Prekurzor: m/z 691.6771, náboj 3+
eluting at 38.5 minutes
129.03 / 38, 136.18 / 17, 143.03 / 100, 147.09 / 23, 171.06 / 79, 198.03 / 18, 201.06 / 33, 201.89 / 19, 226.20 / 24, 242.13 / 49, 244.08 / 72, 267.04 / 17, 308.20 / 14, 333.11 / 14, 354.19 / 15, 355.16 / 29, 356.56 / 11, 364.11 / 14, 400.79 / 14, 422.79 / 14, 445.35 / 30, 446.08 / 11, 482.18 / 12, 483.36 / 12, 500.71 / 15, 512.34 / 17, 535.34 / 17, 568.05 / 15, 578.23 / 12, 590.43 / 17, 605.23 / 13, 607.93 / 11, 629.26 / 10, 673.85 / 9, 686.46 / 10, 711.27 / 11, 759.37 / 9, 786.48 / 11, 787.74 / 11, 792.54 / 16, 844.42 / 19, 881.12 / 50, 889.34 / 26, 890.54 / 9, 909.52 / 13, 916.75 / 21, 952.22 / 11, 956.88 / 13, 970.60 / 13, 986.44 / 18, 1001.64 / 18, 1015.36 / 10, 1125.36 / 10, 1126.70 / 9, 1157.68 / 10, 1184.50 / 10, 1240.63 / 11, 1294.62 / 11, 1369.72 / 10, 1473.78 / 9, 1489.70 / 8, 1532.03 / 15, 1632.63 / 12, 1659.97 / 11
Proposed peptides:
1. AVAAPVRGGASSC[+57.0215]PQEYQPK [0.99]
Mods: carbamidomethylation on C13
Calculated mass: 2072.0109 Da
Precursor error: -0.7 ppm
Share of listed intensity explained: 55%
Bonds covered: 10 of 19
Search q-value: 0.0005
From protein: Solute carrier family 6 member 6b isoform X1 (slc6a6b, A0AC58IEX0)
Location: 582-601
Organism: Danio rerio
Measured neutral mass: 2072.009 Da
Stretches of unproven order: P5-G9, A10-C13, Q15-E16, Y17-Q18
Assigned peaks:
143.03 a2
171.06 b2
244.08 y2
881.12 y16++
242.13 b3
129.03 y1-H2O
445.35 y7++
355.16 y3-NH3
889.34 y7
226.20 y2-H2O
147.09 y1
916.75 y17++
1001.64 y19++
136.18 immonium Y
535.34 y4
792.54 y6
354.19 y3-H2O
333.11 b7++ or y5++
952.22 y18++
1294.62 y11
1184.50 b13
890.54 y7 iso1

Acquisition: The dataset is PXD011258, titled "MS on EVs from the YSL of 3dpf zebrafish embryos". Origin (species): Danio rerio. For digestion, trypsin was used. MS/MS on LTQ Orbitrap, fragmentation by HCD. Fragment masses are of low resolution, good to about 0.5 m/z.